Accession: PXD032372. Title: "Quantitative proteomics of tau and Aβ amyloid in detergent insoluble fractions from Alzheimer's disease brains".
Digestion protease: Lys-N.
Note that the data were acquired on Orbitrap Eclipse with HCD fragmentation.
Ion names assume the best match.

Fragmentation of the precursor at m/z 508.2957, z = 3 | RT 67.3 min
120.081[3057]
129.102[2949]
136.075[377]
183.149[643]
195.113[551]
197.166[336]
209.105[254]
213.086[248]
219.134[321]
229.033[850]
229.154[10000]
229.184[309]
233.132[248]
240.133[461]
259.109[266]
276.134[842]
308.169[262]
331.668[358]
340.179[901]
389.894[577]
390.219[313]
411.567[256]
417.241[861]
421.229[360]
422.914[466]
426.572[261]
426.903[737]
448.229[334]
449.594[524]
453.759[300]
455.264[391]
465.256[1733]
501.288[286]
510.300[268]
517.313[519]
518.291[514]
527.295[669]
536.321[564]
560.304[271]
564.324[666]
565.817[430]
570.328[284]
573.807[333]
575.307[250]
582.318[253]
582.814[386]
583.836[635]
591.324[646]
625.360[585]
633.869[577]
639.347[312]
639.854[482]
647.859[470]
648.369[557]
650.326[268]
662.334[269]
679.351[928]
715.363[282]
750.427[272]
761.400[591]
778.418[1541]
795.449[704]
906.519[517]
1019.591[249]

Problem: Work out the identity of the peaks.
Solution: y2 +PI = 229.154 | y11++ = 633.869 | y11+++ = 422.914 | b4 = 465.256 | b4++ = 233.132 | b5 +V = 564.324 | b6 +D = 679.351 | b6++ = 340.179 | b7 +V = 778.418 | b8 +K = 906.519 | b8++ = 453.759 | b9++ +F = 527.295 | b10++ +Q = 591.324 | b11++ +L = 647.859 | b2-NH3 = 240.133 | b2-H2O++ = 120.081 | b4-NH3 = 448.229 | b6-NH3++ = 331.668 | b7-NH3 = 761.400 | b9-H2O++ = 518.291 | b10-H2O++ = 582.318 | b10-NH3++ = 582.814 | b11-NH3++ = 639.347 | a7 = 750.427 | int(FQ) = 276.134 | int(AHV) = 308.169 | int(KFQL) = 517.313

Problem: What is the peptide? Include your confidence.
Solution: KQAHVDVKFQLPI
Certainty: 99%